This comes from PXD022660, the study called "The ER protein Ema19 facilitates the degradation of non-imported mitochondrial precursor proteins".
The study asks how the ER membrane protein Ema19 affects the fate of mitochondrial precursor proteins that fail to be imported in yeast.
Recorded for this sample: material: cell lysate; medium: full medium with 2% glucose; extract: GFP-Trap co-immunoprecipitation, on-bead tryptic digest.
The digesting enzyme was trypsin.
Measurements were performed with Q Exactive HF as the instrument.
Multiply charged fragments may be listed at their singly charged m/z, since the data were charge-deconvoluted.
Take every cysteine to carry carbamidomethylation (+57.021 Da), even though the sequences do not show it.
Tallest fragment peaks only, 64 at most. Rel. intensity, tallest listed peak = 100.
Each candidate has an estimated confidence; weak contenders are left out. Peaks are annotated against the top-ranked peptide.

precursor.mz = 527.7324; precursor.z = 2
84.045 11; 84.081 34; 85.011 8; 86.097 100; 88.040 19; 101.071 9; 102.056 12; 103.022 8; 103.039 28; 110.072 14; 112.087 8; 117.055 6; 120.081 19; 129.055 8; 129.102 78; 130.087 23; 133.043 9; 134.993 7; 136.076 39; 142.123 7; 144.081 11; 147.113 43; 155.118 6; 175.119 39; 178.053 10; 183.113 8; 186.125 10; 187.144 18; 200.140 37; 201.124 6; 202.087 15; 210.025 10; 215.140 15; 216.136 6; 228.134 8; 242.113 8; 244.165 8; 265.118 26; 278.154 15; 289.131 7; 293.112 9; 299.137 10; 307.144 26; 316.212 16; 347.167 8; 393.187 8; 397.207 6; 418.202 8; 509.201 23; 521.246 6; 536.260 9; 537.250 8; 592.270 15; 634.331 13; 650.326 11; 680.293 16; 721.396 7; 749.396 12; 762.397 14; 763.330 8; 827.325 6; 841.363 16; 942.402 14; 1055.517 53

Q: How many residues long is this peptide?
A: The peptide is 9 residues long.

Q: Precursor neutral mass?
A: It comes to 1053.450 Da, via (m/z − 1.00728) × 2.

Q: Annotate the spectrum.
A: imm. E-H2O at 84.045; imm. K-NH3 at 84.081; imm. L/I at 86.097; imm. D at 88.040; imm. E at 102.056; y1-H2O at 129.102; y1-NH3 at 130.087; y1 at 147.113; a2 at 200.140; b2 at 228.134; y2 at 278.154; y3 at 393.187; y6 at 680.293; y7-CH4SO at 763.330; y7 at 827.325

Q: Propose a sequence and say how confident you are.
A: NLM(ox)TEGDMK
How sure: 98%

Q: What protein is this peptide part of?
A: Transcription elongation factor SPT6 (SPT6, P23615, Saccharomyces cerevisiae), residues 308 to 316.

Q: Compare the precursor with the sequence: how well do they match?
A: +3.0 ppm, based on a calculated m/z of 527.7308.